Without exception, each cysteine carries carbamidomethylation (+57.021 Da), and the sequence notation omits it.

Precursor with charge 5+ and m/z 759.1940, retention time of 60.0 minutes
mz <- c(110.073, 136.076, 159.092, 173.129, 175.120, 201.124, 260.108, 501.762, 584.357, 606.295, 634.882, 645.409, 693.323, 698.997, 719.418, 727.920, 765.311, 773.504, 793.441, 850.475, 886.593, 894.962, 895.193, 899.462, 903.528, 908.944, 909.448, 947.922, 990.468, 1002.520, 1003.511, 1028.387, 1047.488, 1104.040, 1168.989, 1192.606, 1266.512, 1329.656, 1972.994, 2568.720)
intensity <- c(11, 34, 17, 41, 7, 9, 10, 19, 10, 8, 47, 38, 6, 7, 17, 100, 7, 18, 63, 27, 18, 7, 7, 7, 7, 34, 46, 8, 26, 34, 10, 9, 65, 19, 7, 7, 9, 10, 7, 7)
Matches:
  SILTAHGFHEVHPSSTDYNLMWTGSHLKPFLLR | 0.90
Theoretical neutral mass: 3790.9042 Da
Backbone bonds with an ion: 14 of 32
Precursor neutral mass: 3790.934 Da
Matched peaks: 727.920 y12²⁺, 1047.488 b19²⁺, 793.441 y13²⁺, 634.882 y11²⁺, 909.448 b17²⁺ iso1, 173.129 a2, 645.409 y5, 908.944 b17²⁺, 136.076 immonium Y, 990.468 b18²⁺, 1104.040 b20²⁺, 773.504 y6, 886.593 y7, 719.418 y12-NH3²⁺, 159.092 immonium W, 110.073 immonium H, 584.357 y10²⁺, 1329.656 b12, 201.124 b2, 606.295 b17³⁺, 175.120 y1, 1192.606 b11

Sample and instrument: The biological material was derived from Homo sapiens. Digestion was done with trypsin. Fragmented using HCD.